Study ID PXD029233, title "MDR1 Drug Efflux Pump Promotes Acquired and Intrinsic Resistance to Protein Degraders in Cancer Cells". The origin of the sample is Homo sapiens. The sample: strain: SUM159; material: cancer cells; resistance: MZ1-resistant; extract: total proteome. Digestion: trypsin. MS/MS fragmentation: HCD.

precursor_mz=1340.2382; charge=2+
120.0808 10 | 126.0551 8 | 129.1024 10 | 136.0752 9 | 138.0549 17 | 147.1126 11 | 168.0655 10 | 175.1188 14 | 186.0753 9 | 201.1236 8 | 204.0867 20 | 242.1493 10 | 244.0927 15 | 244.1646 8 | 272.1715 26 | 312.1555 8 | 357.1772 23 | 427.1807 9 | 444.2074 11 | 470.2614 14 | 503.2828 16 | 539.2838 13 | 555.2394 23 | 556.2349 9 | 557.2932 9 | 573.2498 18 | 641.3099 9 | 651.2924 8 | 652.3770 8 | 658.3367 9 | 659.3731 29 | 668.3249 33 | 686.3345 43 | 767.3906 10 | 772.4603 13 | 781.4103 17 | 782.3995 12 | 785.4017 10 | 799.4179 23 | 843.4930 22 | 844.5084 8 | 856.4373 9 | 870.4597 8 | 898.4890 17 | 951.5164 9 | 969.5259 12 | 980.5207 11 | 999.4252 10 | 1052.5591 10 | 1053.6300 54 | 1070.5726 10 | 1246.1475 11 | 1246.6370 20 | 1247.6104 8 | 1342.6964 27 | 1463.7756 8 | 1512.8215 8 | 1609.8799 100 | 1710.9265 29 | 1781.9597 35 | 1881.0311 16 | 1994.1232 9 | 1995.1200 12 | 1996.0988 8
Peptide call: ESLDQIIVATPGLSSDPIALGVLQDK (0.90)
Mods: none | Molecular formula: C118H199N29O41 | Mass error: +9.0 ppm | Bond coverage: 13 of 25 | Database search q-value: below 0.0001 | From protein: Ubiquitin-like protein 7 (UBL7, Q96S82) | Protein positions: 138-163
Interpreted peaks: 147.1126 (y1 +K), 503.2828 (y4 +LQD), 659.3731 (y6 +GV), 772.4603 (y7 +L), 843.4930 (y8 +A), 1053.6300 (y10 +PI), 1512.8215 (y15), 1609.8799 (y16 +P), 1710.9265 (y17 +T), 1781.9597 (y18 +A), 1881.0311 (y19 +V), 1994.1232 (y20 +I), 573.2498 (b5), 686.3345 (b6 +I), 799.4179 (b7 +I), 898.4890 (b8 +V), 969.5259 (b9 +A), 1070.5726 (b10 +T), 129.1024 (y1-H2O), 312.1555 (b3-H2O), 427.1807 (b4-H2O), 555.2394 (b5-H2O), 668.3249 (b6-H2O), 781.4103 (b7-H2O), 782.3995 (b7-NH3), 951.5164 (b9-H2O), 1052.5591 (b10-H2O), 658.3367 (a6), 201.1236 (internal SL), 242.1493 (internal QI), 244.0927 (internal DQ), 357.1772 (internal LDQ), 444.2074 (internal SLDQ), 470.2614 (internal LDQI), 1995.1200 (y20 isotope)